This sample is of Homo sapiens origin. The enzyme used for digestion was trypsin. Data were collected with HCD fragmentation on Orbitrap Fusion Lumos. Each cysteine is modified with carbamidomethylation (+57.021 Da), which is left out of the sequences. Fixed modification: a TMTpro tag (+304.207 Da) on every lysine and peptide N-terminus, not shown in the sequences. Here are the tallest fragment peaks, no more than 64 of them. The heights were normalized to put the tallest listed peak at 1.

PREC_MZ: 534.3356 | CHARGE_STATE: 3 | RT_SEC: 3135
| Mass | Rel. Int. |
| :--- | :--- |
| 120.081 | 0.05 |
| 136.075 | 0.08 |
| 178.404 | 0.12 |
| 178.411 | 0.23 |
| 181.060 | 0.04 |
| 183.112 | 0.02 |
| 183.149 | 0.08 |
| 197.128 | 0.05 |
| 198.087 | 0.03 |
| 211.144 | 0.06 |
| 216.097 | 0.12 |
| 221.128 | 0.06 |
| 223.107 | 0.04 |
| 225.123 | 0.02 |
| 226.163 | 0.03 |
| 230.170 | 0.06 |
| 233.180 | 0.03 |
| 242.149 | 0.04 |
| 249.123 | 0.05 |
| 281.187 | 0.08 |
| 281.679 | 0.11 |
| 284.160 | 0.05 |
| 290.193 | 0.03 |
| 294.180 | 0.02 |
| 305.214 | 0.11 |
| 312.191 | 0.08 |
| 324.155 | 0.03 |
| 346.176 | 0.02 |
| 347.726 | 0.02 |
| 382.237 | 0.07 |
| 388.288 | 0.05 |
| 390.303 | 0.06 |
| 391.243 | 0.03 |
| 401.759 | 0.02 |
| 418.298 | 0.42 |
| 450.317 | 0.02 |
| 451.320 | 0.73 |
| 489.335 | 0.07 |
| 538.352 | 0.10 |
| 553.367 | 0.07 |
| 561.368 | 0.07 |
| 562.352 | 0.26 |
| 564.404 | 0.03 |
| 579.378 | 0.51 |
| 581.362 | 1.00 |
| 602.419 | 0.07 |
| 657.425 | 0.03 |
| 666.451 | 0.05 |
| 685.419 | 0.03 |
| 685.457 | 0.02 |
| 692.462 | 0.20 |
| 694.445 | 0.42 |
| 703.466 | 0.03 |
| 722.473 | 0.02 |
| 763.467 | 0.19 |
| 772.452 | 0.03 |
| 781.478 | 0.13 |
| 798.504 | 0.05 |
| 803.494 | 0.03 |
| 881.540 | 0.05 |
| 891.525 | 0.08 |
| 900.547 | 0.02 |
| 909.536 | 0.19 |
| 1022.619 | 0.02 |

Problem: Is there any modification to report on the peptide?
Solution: No modifications to list.

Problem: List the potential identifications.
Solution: LYISQLQK 99%

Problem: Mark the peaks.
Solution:
immonium Y: 136.08
internal SQ-H2O: 198.09
internal SQ: 216.10
y1 2+: 226.16
internal QL: 242.15
y2-NH3 2+: 281.68
y2 2+: 290.19
tag ion: 305.21
a1: 390.30
b1: 418.30
y1: 451.32
a2: 553.37
y2-H2O: 561.37
y2-NH3: 562.35
y2: 579.38
b2: 581.36
a3: 666.45
y3: 692.46
b3: 694.45
b4-H2O: 763.47
b4: 781.48
y4-NH3: 803.49
a5: 881.54
b5-H2O: 891.53
b5: 909.54
b6: 1022.62

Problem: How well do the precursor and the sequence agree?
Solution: Calculation gives m/z 534.3355, hence an error of +0.3 ppm.